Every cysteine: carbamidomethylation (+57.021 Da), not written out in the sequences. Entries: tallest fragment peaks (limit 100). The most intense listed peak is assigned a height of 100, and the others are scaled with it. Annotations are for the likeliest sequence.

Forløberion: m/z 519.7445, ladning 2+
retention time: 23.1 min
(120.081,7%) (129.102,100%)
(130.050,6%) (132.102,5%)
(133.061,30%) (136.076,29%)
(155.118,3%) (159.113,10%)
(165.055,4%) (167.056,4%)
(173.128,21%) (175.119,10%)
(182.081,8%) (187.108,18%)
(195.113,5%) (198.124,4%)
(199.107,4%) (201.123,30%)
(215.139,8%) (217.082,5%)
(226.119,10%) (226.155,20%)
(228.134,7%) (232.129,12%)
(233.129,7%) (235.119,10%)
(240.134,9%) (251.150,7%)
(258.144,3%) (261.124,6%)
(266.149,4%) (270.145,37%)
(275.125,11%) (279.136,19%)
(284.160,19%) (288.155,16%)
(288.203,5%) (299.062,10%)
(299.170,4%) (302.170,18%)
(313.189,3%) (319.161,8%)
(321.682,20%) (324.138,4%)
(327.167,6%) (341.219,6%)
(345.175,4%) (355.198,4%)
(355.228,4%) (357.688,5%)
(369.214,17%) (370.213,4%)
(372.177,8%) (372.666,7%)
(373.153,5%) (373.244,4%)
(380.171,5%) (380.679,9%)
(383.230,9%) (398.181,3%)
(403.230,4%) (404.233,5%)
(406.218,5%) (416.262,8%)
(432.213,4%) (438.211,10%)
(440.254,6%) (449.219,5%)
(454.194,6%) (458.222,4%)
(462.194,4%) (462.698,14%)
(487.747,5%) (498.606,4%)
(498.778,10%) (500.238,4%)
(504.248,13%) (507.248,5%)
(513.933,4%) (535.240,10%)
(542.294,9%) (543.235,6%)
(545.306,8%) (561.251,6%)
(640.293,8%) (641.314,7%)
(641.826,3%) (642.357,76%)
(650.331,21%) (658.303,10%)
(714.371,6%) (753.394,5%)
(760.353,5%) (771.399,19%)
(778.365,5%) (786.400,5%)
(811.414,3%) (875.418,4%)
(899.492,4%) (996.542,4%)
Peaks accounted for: 132.102 y1, 136.076 immonium Y, 215.139 y2-CH4SO, 233.129 a2, 261.124 b2, 279.136 y2, 380.171 b3-H2O, 380.679 b6++, 398.181 b3, 438.211 y7++, 454.194 b7++, 487.747 parent-CH4SO++, 504.248 y4, 507.248 a4, 535.240 b4, 641.314 y5, 714.371 y6-CH4SO, 760.353 b6, 778.365 y6, 875.418 y7
Best match: YPHHPQM(+15.99)L
Confidence: probable
Elemental formula: C47H67N13O12S; Share of listed intensity explained: 16%; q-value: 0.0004; Organism: Homo sapiens; Precursor neutral mass: 1037.474 Da; Order taken from the database: P5-Q6

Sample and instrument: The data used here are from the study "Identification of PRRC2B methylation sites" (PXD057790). Species: Homo sapiens. Sample conditions: strain: HEK 293T; extract: chymotrypsin digest. Digestion: chymotrypsin. Note that the data were acquired on Q Exactive with HCD fragmentation.